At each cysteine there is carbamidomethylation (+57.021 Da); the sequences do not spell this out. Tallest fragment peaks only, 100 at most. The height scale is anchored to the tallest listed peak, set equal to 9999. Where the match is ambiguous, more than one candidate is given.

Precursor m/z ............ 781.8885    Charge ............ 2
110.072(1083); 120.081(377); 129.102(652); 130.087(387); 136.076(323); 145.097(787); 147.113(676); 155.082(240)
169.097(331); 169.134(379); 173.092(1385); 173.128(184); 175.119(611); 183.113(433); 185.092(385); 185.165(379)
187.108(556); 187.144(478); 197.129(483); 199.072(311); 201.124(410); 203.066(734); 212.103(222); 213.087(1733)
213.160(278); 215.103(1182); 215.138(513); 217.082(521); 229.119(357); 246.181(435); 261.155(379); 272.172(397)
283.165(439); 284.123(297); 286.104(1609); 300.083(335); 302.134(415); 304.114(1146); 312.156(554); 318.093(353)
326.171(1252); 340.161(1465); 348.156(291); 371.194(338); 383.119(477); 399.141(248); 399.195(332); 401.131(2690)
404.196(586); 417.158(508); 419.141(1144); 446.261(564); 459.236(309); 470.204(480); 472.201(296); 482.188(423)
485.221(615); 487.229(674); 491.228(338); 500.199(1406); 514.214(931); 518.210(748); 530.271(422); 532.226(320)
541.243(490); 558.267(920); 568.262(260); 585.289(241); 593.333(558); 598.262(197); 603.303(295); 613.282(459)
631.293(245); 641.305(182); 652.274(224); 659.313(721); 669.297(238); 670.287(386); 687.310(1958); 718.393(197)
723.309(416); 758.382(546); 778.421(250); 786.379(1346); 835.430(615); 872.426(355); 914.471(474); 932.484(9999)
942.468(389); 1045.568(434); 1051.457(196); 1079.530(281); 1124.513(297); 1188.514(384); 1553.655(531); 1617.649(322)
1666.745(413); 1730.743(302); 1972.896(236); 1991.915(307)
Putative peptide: VDSDTIPGGQFAEVK (almost certain, 99%)
Calculated mass: 1561.7624 Da
Precursor error: +0.0 ppm
Explained intensity: 46%
Backbone bonds with an ion: 10 of 14
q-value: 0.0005
Protein match: Carboxypeptidase D isoform X1 (LOC118274736, A0A9R0EWG1)
Protein positions: 1180-1194
Taxon: Spodoptera frugiperda
Order not fixed by the main ion series: V1-D2, G8-Q10, A12-E13
Marked peaks:
ion	m/z
immonium F	120.081
y1-H2O	129.102
y1-NH3	130.087
y1	147.113
a2	187.108
internal PGG	212.103
b2	215.103
y2	246.181
b3-H2O	284.123
internal SDT-H2O	286.104
internal DSD-H2O	300.083
b3	302.134
internal SDT	304.114
internal DSD	318.093
internal PGGQ	340.161
internal FAE	348.156
internal GQFA	404.196
b4	417.158
internal DSDT	419.141
y4	446.261
internal PGGQF	487.229
b5-H2O	500.199
b5	518.210
internal PGGQFA	558.267
y5	593.333
a6	603.303
b6-H2O	613.282
b6	631.293
y8	835.430
y9-H2O	914.471
y9	932.484
y10	1045.568

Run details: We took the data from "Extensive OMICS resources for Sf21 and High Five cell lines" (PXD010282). The study covers Spodoptera frugiperda and Trichoplusia ni. Sample conditions: strain: Sf21; material: cells; extract: tryptic peptides, high pH reversed-phase prefractionated; method: MaxQuant Andromeda peak list, HCD FTMS. The proteins had been digested by trypsin. Fragment m/z values are singly charged equivalents where a charge could be assigned, and as recorded otherwise.